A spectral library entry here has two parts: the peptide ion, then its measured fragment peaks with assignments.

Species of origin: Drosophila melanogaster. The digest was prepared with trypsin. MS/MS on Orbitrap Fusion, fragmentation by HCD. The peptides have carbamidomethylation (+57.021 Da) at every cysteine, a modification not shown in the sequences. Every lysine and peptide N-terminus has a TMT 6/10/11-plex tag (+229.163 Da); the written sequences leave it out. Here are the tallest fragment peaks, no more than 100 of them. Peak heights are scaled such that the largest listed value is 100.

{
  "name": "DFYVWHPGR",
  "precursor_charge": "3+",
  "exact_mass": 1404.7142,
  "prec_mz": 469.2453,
  "mz_array": [110.071,329.193,492.265,655.328,175.119,159.091,754.397,227.966,136.075,227.955,627.333,466.251,345.196,376.275,779.503,230.169,167.093,395.785,1347.868,357.119,1075.979,247.392,655.248,202.379,205.585,259.248,330.266,783.509,158.093,580.673,384.004,120.080,952.669,112.787,249.676],
  "intensity_array": [100,98,93,88,73,61,59,55,49,49,36,32,29,27,27,24,24,22,21,21,20,20,19,19,19,19,18,18,18,18,18,17,17,16,15],
  "label": ["H immonium","y3","b2","b3","y1","W immonium","b4","","Y immonium","","a3","y4","b1","","","intact tag","","","","","","","","","","","","","y1-NH3","","","F immonium","","",""]
}
ID confidence: 99%

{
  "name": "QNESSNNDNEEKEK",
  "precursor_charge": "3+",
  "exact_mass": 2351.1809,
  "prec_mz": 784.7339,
  "mz_array": [230.170,1097.533,617.855,779.058,601.314,1118.489,1089.018,376.275,1090.525,358.228,505.317,431.792,997.980,876.444,2035.931,472.272,330.233,1062.016,176.160,496.313,688.348,1088.528,573.318,778.729,862.576,1234.698,173.149,988.961,1076.579,889.419,924.441,775.374,186.153,560.834,1080.507,1053.504,188.159,2041.951,2018.896,832.927,1101.461,1490.620,2043.947,991.618,1361.571,487.308,1082.013,675.368,609.342,156.123,931.959,1003.464,773.053,1349.726,1232.529,2024.925,732.391,660.352,175.156,229.166,980.457,1079.588,1463.781,1080.016,780.897,707.458,962.535,789.412,1075.018,2020.895,1818.791,1836.830,585.356,704.451,244.093,940.966,227.966,1506.727,159.133,1120.661,2006.904,1593.763,867.438,1664.846,747.382,247.196,1073.500,974.462,906.445,910.942,1053.011,227.956,158.136,723.872,617.353,1689.750,1577.817,155.126,1191.604,757.367],
  "intensity_array": [100,69,41,36,28,27,26,26,24,23,21,20,18,17,16,15,15,15,14,14,14,13,13,13,11,11,11,10,10,9,9,8,8,8,8,8,7,7,7,7,7,7,7,7,6,6,6,6,6,6,6,6,5,5,5,5,5,5,5,5,5,5,5,5,4,4,4,4,4,4,4,4,4,4,4,4,4,4,4,4,4,4,4,3,3,3,3,3,3,3,3,3,3,3,3,3,3,3,3,3],
  "label": ["intact tag","","y6 2+","prec-NH3 3+","b3","b8","","y1","","b1","y2","y3 2+","y13 2+","y11 2+","","b2","a1","","","y4 2+","b4","","a3","prec-H2O 3+","y3","y6","","b13 2+","","b6","b12 2+","b5","","y5 2+","","","","","","y10 2+","b8-NH3","b11","","y4","b10","y2-H2O","","y7 2+","y6-NH3 2+","","y12-H2O 2+","b7","","y7","b9","","y8 2+","a4","","","b13-NH3 2+","","y8","","y9-NH3 2+","","","y9 2+","","","","","","","internal NE","y12 2+","","","","y5","","","y11-H2O 2+","y10","a5","","","","","","","","","y8-NH3 2+","","","y9","","","b5-H2O"]
}
ID confidence: 99%